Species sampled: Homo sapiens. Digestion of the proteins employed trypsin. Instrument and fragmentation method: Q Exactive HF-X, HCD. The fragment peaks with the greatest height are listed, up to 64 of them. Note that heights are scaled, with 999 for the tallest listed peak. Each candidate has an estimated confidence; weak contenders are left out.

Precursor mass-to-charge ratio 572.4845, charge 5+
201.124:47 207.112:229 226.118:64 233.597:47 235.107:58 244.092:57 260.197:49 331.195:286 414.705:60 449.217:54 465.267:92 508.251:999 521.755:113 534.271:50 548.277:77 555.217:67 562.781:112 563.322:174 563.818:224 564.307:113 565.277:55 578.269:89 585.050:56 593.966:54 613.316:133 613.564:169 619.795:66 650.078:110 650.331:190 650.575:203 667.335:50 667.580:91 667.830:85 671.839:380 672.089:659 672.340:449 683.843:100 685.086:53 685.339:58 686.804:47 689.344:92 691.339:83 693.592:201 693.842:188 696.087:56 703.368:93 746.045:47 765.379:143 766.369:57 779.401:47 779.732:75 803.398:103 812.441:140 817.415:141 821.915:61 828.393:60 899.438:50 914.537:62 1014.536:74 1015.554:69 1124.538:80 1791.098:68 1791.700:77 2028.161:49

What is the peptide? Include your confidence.
SSSFNTGRIEHLYKNPQAHIEGNMK
Estimated confidence: firm, 99%

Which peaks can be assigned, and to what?
765.379,y13 2+
817.415,y21 3+
562.781,y10 2+
683.843,y12 2+
578.269,y5
691.339,y6
1124.538,y10
548.277,y14 3+
779.732,y20 3+ iso1
619.795,y11 2+
821.915,y14 2+
414.705,y7 2+
828.393,y7
244.092,b3-H2O
593.966,y15 3+
449.217,y4
899.438,y8
779.401,y20 3+

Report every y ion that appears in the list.
y4, y5, y6, y7, y8, y10, y11, y12, y13, y14, y15, y20 and y21.

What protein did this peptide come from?
GDP-mannose 4,6 dehydratase (GMDS, O60547), residues 57 to 81.